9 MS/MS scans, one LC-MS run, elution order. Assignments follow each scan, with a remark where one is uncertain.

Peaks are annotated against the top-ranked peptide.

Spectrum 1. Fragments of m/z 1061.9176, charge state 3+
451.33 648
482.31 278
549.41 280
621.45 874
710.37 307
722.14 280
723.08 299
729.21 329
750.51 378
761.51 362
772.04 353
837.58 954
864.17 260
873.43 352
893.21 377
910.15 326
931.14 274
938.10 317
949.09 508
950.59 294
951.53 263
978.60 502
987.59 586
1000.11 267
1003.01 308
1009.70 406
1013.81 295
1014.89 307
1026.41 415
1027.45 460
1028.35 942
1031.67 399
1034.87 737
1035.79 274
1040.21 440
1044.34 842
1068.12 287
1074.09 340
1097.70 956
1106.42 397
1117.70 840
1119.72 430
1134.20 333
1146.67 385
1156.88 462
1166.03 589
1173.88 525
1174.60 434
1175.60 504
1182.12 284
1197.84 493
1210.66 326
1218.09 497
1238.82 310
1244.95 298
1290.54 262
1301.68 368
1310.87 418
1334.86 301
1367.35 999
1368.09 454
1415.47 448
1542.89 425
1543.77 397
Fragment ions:
y1 +K(tmtpro)	451.33
y3 +GL	621.45
y4 +E	750.51
y5 +S	837.58
y6 +L	950.59
y7 +F	1097.70
y7(2+)	549.41
y8 +L	1210.66
y18(2+)	1106.42
b4	761.51
b11	1542.89
b13(2+) +TT	873.43
b16(2+) +GN(deam)G	987.59
b17(2+) +L	1044.34
b18(2+) +F	1117.70
b19(2+) +L	1174.60
b20(2+) +S	1218.09
b22(2+) +EG	1310.87
b23(2+) +L	1367.35
b13-H2O(2+)	864.17
b9 or b22-H2O(2+)	1301.68
b11+i	1543.77
Proposed sequence: (tmtpro)-TLNQPDSQLQLTTGN(deam)GLFLSEGLK(tmtpro)
Match confidence: 60%
Could also be: (tmtpro)-TLNQPDSQLQ(deam)LTTGNGLFLSEGLK(tmtpro) (confidence 5%)

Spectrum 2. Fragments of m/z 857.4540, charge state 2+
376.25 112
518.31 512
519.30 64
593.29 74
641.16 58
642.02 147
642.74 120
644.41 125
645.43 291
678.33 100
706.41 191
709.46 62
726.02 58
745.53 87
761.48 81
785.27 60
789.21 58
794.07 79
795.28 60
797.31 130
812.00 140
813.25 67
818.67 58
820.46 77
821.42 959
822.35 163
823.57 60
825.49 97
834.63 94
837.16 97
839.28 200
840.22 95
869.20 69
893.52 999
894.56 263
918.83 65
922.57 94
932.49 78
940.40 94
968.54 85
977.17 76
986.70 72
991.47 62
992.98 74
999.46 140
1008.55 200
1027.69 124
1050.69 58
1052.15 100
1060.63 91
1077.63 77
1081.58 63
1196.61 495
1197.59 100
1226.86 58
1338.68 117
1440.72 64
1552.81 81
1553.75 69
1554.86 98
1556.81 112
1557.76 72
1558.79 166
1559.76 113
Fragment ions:
y4	518.31
y7 +FID	893.52
y8 +N(deam)	1008.55
y11 +C(cam)GL	1338.68
b1 +(tmtpro)-A	376.25
b3 +C(cam)G	593.29
b4 +L	706.41
b5 +N(deam)	821.42
b6 +F	968.54
b7 +I	1081.58
b8 +D	1196.61
b10 +LM	1440.72
y8-NH3	991.47
a4	678.33
b5+i	822.35
y7+i	894.56
b8+i	1197.59
Proposed sequence: (tmtpro)-AC(cam)GLN(deam)FIDLMVR
Match confidence: 99%
Elemental formula: C69[13C]7H125N17[15N]2O21S2

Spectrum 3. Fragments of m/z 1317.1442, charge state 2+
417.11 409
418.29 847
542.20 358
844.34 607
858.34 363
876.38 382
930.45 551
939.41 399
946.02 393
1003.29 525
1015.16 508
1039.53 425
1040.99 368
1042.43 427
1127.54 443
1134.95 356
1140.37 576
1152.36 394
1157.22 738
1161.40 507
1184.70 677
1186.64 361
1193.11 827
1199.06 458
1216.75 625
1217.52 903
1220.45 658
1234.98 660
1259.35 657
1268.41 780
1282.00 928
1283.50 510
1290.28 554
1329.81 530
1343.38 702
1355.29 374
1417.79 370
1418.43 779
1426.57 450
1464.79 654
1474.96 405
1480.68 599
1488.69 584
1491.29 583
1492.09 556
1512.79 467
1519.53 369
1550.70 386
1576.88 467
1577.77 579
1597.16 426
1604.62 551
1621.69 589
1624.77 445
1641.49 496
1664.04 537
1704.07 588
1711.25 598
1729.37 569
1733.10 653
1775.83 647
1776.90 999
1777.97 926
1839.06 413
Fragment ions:
y11	1217.52
y13 +LS	1417.79
y14 +A	1488.69
b1 +(tmtpro)-L	418.29
b6	930.45
b9 +QSA	1216.75
b10 +L	1329.81
b12 +SC(cam)	1576.88
b14 +SL	1776.90
b14+i	1777.97
Proposed sequence: (tmtpro)-LPSNVDQSALSC(cam)SLSADGM(ox)LTF
Match confidence: 70%

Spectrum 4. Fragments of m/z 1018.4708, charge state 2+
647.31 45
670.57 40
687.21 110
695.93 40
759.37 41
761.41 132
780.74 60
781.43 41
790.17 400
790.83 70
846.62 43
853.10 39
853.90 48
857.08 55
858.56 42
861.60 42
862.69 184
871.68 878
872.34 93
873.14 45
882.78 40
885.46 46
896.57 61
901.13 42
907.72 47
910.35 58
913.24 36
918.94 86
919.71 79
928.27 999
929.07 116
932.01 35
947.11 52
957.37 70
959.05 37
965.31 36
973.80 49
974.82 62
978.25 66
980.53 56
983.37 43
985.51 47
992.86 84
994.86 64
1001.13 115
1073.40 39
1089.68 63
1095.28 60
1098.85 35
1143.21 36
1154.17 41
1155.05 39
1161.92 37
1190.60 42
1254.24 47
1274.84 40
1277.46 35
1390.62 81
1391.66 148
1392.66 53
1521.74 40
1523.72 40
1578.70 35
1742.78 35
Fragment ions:
y6	759.37
b7	1089.68
b8 +T	1190.60
b9 +S	1277.46
b10 +I	1390.62
b11 +M	1521.74
b12 +G	1578.70
Proposed sequence: (tmtpro)-ESC(cam)SSSFTSIMGYLY
Match confidence: 90%
Elemental formula: C83[13C]7H135N17[15N]2O30S2
Specificity: one end was not made by the enzyme

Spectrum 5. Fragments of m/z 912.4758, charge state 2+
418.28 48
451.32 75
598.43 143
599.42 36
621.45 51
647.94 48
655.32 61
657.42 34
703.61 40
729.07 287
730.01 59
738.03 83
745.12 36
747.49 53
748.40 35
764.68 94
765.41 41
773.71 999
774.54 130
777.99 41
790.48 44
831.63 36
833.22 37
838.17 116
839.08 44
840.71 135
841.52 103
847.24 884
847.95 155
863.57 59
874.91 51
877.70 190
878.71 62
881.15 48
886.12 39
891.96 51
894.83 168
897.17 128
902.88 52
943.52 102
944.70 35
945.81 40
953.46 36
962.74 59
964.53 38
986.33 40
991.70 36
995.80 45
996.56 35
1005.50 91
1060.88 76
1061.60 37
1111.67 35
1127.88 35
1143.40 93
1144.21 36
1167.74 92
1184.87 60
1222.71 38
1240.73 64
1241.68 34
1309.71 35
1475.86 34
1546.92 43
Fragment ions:
b1 +(tmtpro)-L	418.28
b6	863.57
b7 +T	964.53
b8 +M(ox)	1111.67
b9 +E	1240.73
y8-H2O	943.52
y10-H2O	1143.40
b9-H2O	1222.71
b10-H2O	1309.71
y8-H2O+i	944.70
y10-H2O+i	1144.21
b9+i	1241.68
Proposed sequence: (tmtpro)-LSASSLTM(ox)ESFAFL
Match confidence: 80%

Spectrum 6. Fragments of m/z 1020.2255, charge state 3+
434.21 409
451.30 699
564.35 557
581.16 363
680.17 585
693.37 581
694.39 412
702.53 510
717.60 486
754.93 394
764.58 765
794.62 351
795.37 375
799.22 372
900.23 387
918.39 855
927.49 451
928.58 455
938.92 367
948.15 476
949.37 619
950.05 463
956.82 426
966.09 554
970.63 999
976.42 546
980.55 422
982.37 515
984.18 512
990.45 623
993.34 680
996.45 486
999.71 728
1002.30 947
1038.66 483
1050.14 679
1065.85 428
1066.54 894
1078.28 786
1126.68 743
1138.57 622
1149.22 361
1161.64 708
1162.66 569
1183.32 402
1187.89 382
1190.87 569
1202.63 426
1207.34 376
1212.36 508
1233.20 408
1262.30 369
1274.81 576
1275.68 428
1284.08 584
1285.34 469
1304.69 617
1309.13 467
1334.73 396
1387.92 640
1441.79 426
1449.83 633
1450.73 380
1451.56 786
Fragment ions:
y1 +K(tmtpro)	451.30
y2 +L	564.35
y3 +E	693.37
y4 +A	764.58
y5 +Y	927.49
y7 +QA	1126.68
y10 +SLD	1441.79
b1 +(tmtpro)-E	434.21
b8	1161.64
b9 +I	1274.81
b10 +I	1387.92
b17(2+)	1066.54
b21(2+)	1304.69
b8+i	1162.66
b9+i	1275.68
Proposed sequence: (tmtpro)-EPGLFDVVIIN(deam)DSLDQAYAELK(tmtpro)
Match confidence: 45%
Could also be: (tmtpro)-EPGLFDVVIINDSLDQAYAELK(tmtpro) with an M+1 precursor (confidence 35%)

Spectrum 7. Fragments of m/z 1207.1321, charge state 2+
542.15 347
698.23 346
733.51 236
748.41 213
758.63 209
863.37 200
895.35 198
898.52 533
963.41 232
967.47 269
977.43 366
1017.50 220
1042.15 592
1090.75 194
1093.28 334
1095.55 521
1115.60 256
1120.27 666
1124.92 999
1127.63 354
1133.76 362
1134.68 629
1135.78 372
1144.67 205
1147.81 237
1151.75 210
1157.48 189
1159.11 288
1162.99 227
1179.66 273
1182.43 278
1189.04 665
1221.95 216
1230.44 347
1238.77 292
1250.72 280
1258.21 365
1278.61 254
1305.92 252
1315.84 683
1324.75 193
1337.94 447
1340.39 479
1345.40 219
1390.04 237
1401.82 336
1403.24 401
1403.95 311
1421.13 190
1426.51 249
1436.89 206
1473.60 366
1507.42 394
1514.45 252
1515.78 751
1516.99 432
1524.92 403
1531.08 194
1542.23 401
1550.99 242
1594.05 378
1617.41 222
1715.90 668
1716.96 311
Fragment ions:
y6	698.23
y8 +SL	898.52
y13	1436.89
y14 +N	1550.99
b4	748.41
b5 +D	863.37
b6 +N	977.43
b11	1515.78
b13 +SL	1715.90
b13+i	1716.96
Proposed sequence: (tmtpro)-SENLDNPIQTVSLGQSLFF
Match confidence: 65%

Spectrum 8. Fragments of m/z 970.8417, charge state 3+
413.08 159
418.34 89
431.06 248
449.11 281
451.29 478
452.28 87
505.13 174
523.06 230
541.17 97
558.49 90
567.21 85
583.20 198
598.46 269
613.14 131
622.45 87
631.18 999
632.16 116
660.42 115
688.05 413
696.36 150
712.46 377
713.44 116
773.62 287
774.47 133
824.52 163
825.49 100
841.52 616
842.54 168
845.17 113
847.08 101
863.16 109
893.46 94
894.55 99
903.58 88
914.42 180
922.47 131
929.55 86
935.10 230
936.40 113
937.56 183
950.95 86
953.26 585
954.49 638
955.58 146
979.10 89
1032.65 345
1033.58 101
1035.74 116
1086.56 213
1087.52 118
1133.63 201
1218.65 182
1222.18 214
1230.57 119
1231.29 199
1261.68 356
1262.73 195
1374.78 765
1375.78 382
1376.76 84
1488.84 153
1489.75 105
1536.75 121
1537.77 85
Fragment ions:
y1 +K(tmtpro)	451.29
y2 +F	598.46
y3 +N	712.46
y4 +E	841.52
y5 +I	954.49
y7 +C(triox)I	1218.65
y10 +NGF	1536.75
b1 +(tmtpro)-L	418.34
b3 +LE	660.42
b5 +NE	903.58
b6 +E	1032.65
b7 +T	1133.63
b8 +Q	1261.68
b9 +I	1374.78
b9(2+)	688.05
b10 +N	1488.84
b11(2+) +G	773.62
b12(2+) +F	847.08
b13(2+) +C(triox)	922.47
b14(2+) +I	979.10
b15(2+) +I	1035.74
b18(2+) +ENF	1230.57
y4-NH3	824.52
y5-NH3	937.56
y1+i	452.28
y3+i	713.44
y4+i	842.54
y5+i	955.58
b6+i	1033.58
b8+i	1262.73
b9+i	1375.78
b10+i	1489.75
y10+i	1537.77
Proposed sequence: (tmtpro)-LLENEETQINGFC(triox)IIENFK(tmtpro)
Match confidence: 90%
Elemental formula: C116[13C]14H206N26[15N]4O42S

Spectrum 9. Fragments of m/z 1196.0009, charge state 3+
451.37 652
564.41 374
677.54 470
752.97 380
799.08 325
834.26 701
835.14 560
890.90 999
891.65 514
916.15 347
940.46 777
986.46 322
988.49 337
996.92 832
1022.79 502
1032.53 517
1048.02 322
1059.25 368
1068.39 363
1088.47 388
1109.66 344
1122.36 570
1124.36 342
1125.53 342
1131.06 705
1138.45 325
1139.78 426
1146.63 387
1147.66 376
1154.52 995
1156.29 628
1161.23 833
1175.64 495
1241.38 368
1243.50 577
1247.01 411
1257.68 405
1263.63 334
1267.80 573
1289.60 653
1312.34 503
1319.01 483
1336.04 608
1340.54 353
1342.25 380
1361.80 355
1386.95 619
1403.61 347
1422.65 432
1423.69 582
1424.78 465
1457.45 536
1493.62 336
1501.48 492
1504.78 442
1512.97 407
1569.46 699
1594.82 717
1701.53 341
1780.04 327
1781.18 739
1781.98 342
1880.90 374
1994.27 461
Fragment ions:
y1 +K(tmtpro)	451.37
y2 +L	564.41
y3 +L	677.54
y10	1422.65
y12 +N(deam)G	1594.82
y18(2+)	1156.29
b6	1032.53
b12	1780.04
b13(2+) +V	940.46
b14(2+) +I	996.92
b20(2+)	1289.60
b21(2+) +T	1340.54
Proposed sequence: (tmtpro)-LLPQYLDQDLYIVIN(deam)GGVEETTELLK(tmtpro)
Match confidence: 60%
Could also be: (tmtpro)-LLPQYLDQ(deam)DLYIVINGGVEETTELLK(tmtpro) (confidence 15%)

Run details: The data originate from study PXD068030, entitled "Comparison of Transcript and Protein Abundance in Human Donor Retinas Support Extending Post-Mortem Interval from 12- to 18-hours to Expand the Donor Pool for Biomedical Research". Taxonomy: Homo sapiens. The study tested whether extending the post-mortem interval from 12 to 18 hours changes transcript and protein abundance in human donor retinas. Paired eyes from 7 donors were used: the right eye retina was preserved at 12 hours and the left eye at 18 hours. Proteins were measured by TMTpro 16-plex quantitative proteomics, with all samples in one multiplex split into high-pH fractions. Sample conditions: material: retina (macular punch inferior to fovea); mixed in multiplex: post-mortem interval 12 h and 18 h, 7 donors; fraction: high pH fraction 28% acetonitrile. For digestion, trypsin was used. For these measurements the instrument was Orbitrap Eclipse and fragmentation was done by CID. The fragment scans are low resolution (about ±0.5 m/z).